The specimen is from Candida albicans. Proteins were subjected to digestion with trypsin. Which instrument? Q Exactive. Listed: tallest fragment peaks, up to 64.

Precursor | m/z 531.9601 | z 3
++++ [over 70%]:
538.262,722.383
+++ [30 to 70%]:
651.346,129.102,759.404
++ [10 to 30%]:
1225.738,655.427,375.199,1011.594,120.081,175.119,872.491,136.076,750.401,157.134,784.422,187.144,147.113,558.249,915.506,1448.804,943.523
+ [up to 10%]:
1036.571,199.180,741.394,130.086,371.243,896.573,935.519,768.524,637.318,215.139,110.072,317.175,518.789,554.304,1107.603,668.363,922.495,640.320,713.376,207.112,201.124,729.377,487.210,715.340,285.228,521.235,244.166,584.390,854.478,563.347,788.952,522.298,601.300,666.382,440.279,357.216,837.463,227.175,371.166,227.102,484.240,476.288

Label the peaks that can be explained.
ion	m/z
immonium F	120.081
immonium Y	136.076
y1	175.119
internal LS	201.124
internal PE	227.102
y5-H2O++	317.175
b3-H2O	371.243
y3	375.199
b4	476.288
y4-NH3	521.235
y4	538.262
y5	651.346
y6	722.383
b7-H2O	741.394
b7	759.404
b8-H2O	854.478
b8	872.491
b9	943.523

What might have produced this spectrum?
{"FKLSPEGIAIYAER": "98%"}

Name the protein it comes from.
Small ribosomal subunit protein uS3 (RPS3, A0A1D8PSV5), residues 78 to 91.

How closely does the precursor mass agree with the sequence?
A theoretical m/z of 531.9594 puts the error at +1.4 ppm.